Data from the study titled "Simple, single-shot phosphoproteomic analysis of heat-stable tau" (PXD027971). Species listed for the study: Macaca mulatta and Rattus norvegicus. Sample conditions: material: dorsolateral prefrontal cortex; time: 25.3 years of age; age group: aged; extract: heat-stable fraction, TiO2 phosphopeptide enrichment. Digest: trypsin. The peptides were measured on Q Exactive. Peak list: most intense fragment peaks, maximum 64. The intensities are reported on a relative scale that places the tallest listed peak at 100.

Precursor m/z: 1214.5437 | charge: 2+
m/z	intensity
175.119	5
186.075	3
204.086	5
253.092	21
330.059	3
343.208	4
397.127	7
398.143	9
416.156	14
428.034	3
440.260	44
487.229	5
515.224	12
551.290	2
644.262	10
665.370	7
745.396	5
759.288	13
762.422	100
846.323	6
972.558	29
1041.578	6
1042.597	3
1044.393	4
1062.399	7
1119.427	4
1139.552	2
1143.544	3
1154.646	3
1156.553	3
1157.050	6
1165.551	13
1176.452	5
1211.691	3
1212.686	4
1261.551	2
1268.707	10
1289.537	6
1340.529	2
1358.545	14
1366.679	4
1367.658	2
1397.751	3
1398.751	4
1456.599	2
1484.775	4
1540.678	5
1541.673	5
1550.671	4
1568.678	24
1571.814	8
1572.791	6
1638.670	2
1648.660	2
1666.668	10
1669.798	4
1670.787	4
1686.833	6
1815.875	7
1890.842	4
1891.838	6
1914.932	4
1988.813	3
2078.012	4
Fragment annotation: 175.119: y1, 253.092: b2, 343.208: y3, 398.143: b3-H2O, 416.156: b3, 440.260: y4, 487.229: a4, 515.224: b4, 551.290: y5-NH3, 644.262: b5, 665.370: y6, 745.396: y7-NH3, 759.288: b6, 762.422: y7, 846.323: b7, 972.558: y9, 1041.578: y10-H3PO4, 1044.393: b9-H2O, 1062.399: b9, 1119.427: b10, 1139.552: y10, 1154.646: y11-H3PO4, 1165.551: precursor-H3PO4²⁺, 1176.452: b11, 1211.691: y12-H3PO4, 1212.686: y12-H3PO4+i, 1268.707: y13-H3PO4, 1289.537: b12, 1358.545: b13-H3PO4, 1366.679: y13, 1397.751: y14-H3PO4, 1398.751: y14-H3PO4+i, 1484.775: y15-H3PO4, 1568.678: b15-H3PO4, 1571.814: y16-H3PO4, 1638.670: a15, 1648.660: b15-H2O, 1666.668: b15, 1669.798: y16, 1670.787: y16+i, 1686.833: y17-H3PO4, 1815.875: y18-H3PO4, 1890.842: b18-H3PO4, 1891.838: b18-H3PO4+i, 1914.932: y19-H3PO4, 1988.813: b18, 2078.012: y20-H3PO4
Call: HDYVEDSSEGGLS(ph)PLPPQPPAR (high, 99%)
Formula: C102H155N28O39P
Monoisotopic mass: 2427.0744 Da
Precursor mass error: -0.6 ppm
Share of listed intensity explained: 88%
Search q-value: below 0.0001
Stretches of unproven order: H1-D2, S8-E9, P14-L15, P17-Q18, P20-A21